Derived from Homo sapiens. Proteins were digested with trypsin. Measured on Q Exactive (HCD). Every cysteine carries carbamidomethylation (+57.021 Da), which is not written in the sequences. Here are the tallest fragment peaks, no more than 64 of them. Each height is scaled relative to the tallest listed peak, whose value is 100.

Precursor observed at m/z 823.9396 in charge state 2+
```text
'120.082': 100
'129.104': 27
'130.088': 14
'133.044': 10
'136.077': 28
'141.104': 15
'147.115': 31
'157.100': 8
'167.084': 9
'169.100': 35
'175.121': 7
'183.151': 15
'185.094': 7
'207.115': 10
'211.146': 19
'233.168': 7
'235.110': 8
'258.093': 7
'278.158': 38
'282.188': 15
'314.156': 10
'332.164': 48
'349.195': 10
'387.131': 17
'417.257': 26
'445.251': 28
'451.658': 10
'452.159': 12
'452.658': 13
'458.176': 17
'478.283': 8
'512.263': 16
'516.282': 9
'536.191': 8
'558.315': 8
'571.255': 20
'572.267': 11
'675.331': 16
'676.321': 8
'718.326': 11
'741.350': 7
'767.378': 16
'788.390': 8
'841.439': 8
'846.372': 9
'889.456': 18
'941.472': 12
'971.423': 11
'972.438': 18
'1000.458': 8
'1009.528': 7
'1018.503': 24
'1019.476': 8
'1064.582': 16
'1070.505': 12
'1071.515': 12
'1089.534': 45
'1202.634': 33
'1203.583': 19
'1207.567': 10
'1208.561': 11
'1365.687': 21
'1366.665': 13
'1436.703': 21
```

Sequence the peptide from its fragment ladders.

The precursor m/z of 823.9396 at charge 2+ translates to a neutral mass of 1645.865 Da.

y ions: C-terminus first, starting mass water plus a proton (19.018):
y1 147.115: +128.097 = K
y2 278.158: +131.043 = M
y3 349.195: +71.037 = A
y4 512.263: +163.068 = Y
y5 675.331: +163.068 = Y
y7 889.456: +214.125 = perhaps L/I + T (order unknown)
y8 1018.503: +129.047 = E
y9 1089.534: +71.031 = A
y10 1202.634: +113.100 = L/I
y11 1365.687: +163.053 = Y
Going from the last y ion to the whole peptide (MH+): 281.18 = residues not identified by this step

The b series is read from the N-terminus and starts from a proton (1.007):
b2 211.146: +210.139 = perhaps L/I + P (order unknown)
b3 282.188: +71.042 = A
b4 445.251: +163.063 = Y

What the steps support is [gap 210.139]AYLAE[gap 214.125]YYAMK; they leave the rest open. L = Leu or Ile.

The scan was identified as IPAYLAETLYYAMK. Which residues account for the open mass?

IP weighs 210.137, for the gap of 210.139.
TL weighs 214.132, for the gap of 214.125.
Peptide mass: 1645.843 Da (calculated).

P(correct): 99%
Labelled peaks:
129.10 y1-H2O
130.09 y1-NH3
136.08 Imm-Y
141.10 internal PA-CO
147.12 y1
169.10 internal PA
183.15 a2
207.12 internal AY-CO
211.15 b2
235.11 internal AY
278.16 y2
282.19 b3
332.16 y3-NH3
349.20 y3
417.26 a4
445.25 b4
512.26 y4
675.33 y5
767.38 y13^2
788.39 y6
841.44 b8-H2O
889.46 y7
1018.50 y8
1071.52 y9-H2O
1089.53 y9
1202.63 y10
1365.69 y11
1436.70 y12